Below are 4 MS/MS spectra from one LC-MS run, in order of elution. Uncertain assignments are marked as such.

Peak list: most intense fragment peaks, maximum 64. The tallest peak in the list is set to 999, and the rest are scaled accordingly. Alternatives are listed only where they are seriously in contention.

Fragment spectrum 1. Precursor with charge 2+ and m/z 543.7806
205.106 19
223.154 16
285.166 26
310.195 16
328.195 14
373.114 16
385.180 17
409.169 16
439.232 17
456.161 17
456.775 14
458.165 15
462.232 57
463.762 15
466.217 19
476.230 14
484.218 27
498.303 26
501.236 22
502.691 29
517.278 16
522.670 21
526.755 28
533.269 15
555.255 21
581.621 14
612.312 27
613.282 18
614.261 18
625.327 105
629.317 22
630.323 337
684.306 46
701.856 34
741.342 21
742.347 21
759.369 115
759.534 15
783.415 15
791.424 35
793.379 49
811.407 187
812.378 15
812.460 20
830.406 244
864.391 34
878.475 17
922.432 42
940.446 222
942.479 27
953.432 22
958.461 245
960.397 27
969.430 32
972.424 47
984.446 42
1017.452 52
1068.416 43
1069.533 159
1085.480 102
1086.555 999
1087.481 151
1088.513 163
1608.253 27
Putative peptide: KQAEPAWEK (very strong)
Calculated monoisotopic mass: 1085.5506 Da; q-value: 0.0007
Interpreted peaks: 462.232: y3; 533.269: y4; 630.323: y5; 759.369: y6; 830.406: y7; 958.461: y8; 328.195: b3; 625.327: b6; 811.407: b7; 940.446: b8; 612.312: y5-H2O; 742.347: y6-NH3; 439.232: b4-H2O; 922.432: b8-H2O; 783.415: a7; 1086.555: parent; 484.218: int(EPAW)

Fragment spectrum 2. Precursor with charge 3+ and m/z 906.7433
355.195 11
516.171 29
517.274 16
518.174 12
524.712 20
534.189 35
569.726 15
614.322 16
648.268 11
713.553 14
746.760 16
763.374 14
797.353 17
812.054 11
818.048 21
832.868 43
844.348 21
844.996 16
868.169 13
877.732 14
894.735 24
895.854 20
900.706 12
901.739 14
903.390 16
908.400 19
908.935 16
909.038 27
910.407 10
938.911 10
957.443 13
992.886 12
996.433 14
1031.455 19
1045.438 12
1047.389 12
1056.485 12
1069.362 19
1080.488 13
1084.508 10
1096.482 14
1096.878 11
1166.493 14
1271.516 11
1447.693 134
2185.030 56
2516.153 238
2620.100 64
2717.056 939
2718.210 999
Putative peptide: SDPSM[Oxidation]PSDLHSTPPQAPDNNPENVR (strong)
Calculated monoisotopic mass: 2717.1987 Da; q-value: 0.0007
Interpreted peaks: 517.274: y4; 614.322: y5; 957.443: y8; 1447.693: y13; 2185.030: y20; 2516.153: y23; 877.732: y24³⁺; 534.189: b5; 1271.516: b12; 797.353: b15²⁺; 832.868: b16²⁺; 938.911: b18²⁺; 1084.508: y20-NH3²⁺; 516.171: b5-H2O; 2718.210: parent

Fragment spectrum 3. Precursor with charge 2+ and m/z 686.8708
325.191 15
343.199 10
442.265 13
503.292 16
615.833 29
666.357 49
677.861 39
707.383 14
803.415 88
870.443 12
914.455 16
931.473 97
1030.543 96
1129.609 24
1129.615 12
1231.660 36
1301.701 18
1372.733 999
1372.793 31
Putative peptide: AATVVQHYLNTR (very strong)
Calculated monoisotopic mass: 1371.7259 Da; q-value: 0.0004
Interpreted peaks: 503.292: y4; 666.357: y5; 803.415: y6; 931.473: y7; 1030.543: y8; 1129.609: y9; 615.833: y10²⁺; 1301.701: y11; 343.199: b4; 442.265: b5; 707.383: b7; 870.443: b8; 914.455: y7-NH3; 677.861: parent-H2O²⁺; 1372.733: parent

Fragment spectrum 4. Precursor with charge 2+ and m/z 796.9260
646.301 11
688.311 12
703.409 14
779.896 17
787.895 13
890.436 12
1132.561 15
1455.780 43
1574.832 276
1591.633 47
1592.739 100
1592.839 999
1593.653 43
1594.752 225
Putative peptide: HPILEIGNTLNTDR (weak)
Interpreted peaks: 890.436: y8; 1132.561: y10; 1455.780: y13; 703.409: b6; 1592.839: parent

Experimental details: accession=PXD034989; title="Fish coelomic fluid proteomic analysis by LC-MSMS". The sample: organism: Oncorhynchus mykiss. Protease for the digest: trypsin. Analysis was carried out on timsTOF Pro.